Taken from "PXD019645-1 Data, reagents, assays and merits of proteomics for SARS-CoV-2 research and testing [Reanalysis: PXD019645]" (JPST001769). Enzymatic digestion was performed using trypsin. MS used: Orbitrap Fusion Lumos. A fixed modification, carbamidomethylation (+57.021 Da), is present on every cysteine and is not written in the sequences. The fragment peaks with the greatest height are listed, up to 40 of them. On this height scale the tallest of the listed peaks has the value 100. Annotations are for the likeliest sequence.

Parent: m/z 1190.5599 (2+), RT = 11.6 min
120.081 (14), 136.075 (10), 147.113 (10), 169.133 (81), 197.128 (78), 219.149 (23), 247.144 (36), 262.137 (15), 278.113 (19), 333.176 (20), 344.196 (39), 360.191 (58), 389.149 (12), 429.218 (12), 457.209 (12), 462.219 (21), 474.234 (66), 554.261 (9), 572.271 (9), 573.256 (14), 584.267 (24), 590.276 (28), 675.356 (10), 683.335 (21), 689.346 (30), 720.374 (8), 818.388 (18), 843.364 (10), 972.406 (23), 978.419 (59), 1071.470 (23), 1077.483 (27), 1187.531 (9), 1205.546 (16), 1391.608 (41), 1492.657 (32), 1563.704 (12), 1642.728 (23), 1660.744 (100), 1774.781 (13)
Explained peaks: 147.113 is y1 +K; 262.137 is y2 +D; 333.176 is y3 +A; 462.219 is y4 +E; 590.276 is y5 +Q; 689.346 is y6 +V; 818.388 is y7 +E; 978.419 is y8 +C; 1077.483 is y9 +V; 1205.546 is y10 +Q; 1391.608 is y12 +GE; 1492.657 is y13 +T; 1563.704 is y14 +A; 1660.744 is y15 +P; 1774.781 is y16 +N; 247.144 is b2 +VF; 344.196 is b3 +P; 720.374 is b6 +VYN; 572.271 is y5-H2O; 573.256 is y5-NH3; 1187.531 is y10-H2O; 1642.728 is y15-H2O; 219.149 is a2; 169.133 is int. PV-CO; 197.128 is int. PV; 278.113 is int. YN; 360.191 is int. PVY; 389.149 is int. VCE; 474.234 is int. PVYN; 584.267 is int. PATGEQ; 120.081 is imm. F; 136.075 is imm. Y
Candidate: VFPVYNPATGEQVCEVQEADK 99%
Modified residues: only the fixed ones | Elemental formula: C104H158N26O36S | Calculated monoisotopic mass: 2379.1053 Da | Mass error: -0.0 ppm | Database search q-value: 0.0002 | Precursor neutral mass: 2379.105 Da | Residues the ladder does not order: V1-F2, V4-Y5, G10-E11